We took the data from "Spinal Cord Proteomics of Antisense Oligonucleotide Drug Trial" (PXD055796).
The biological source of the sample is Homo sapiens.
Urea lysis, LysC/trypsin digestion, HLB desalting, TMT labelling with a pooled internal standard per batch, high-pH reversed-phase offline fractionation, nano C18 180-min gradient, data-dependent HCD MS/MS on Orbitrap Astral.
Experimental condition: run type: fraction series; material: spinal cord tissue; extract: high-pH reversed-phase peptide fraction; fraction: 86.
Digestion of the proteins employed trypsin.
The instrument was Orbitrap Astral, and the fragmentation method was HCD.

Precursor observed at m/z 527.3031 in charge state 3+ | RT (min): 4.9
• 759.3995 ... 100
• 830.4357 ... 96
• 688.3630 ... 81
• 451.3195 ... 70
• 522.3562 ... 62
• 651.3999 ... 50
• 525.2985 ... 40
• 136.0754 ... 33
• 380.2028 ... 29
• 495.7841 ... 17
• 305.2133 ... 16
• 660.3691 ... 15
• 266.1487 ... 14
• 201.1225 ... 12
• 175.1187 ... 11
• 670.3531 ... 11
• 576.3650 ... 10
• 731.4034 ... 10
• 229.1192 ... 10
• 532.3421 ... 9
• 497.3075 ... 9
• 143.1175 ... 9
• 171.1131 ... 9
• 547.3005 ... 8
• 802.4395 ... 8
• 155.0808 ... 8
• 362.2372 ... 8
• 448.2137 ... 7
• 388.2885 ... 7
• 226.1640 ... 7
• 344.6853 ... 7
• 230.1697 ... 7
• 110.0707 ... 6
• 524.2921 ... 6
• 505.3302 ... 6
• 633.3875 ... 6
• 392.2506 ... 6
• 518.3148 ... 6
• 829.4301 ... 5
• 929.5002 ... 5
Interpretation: [TMTpro]-GYYAAVEAK[TMTpro] (almost certain, 99%)
PTMs: a TMTpro tag on the N-terminus and a TMTpro tag on K9; Mass error: -1.8 ppm; Backbone bonds with an ion: 8 of 8; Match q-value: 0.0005; Taxon: Homo sapiens; Neutral mass: 1578.887 Da; Order taken from the database: none
Peaks accounted for: 759.3995 (b4) | 830.4357 (b5) | 688.3630 (b3) | 451.3195 (y1) | 522.3562 (y2) | 651.3999 (y3) | 525.2985 (b2) | 136.0754 (imm. Y) | 305.2133 (whole tag) | 660.3691 (a3) | 201.1225 (int. VE-CO) | 670.3531 (b3-H2O) | 731.4034 (a4) | 229.1192 (int. VE) | 497.3075 (a2) | 143.1175 (int. AV-CO) | 171.1131 (int. AV) | 802.4395 (a5) | 362.2372 (b1) | 226.1640 (y1++) | 505.3302 (y2-NH3) | 633.3875 (y3-H2O) | 929.5002 (b6)